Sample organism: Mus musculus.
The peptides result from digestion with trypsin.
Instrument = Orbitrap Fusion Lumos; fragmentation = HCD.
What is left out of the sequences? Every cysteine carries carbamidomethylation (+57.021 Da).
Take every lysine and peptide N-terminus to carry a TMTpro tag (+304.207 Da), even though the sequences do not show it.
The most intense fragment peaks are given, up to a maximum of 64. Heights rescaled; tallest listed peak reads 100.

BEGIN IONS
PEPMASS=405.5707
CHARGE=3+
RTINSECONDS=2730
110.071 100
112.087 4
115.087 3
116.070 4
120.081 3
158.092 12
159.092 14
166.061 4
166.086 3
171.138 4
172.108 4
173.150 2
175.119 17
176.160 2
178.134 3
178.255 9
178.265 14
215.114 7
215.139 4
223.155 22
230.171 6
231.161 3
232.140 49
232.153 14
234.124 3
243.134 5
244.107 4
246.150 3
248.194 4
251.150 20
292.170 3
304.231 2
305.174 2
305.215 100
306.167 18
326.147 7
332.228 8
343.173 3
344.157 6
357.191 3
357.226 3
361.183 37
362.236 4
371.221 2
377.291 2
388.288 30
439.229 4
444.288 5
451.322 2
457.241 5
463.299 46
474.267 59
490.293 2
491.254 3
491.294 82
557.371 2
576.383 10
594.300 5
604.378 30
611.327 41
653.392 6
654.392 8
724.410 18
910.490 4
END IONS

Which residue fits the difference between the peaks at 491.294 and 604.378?
gap=113.084; residue=leucine or isoleucine (L/I); residue mass=113.084

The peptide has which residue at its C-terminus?
Arginine, R.

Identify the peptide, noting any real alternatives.
* WIHIEGR (99%)

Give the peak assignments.
imm H	110.07
imm R-NH3	112.09
y1-NH3+	158.09
imm W	159.09
y1+	175.12
y2-NH3+	215.11
int. IE-CO	215.14
int. IH-CO	223.16
y2+	232.14
int. IE	243.13
int. IH	251.15
intact tag	305.22
y5++	306.17
y3-H2O+	343.17
y3-NH3+	344.16
y3+	361.18
b3++	371.22
y4-NH3+	457.24
a1+	463.30
y4+	474.27
b1+	491.29
a2+	576.38
y5-NH3+	594.30
b2+	604.38
y5+	611.33
y6+	724.41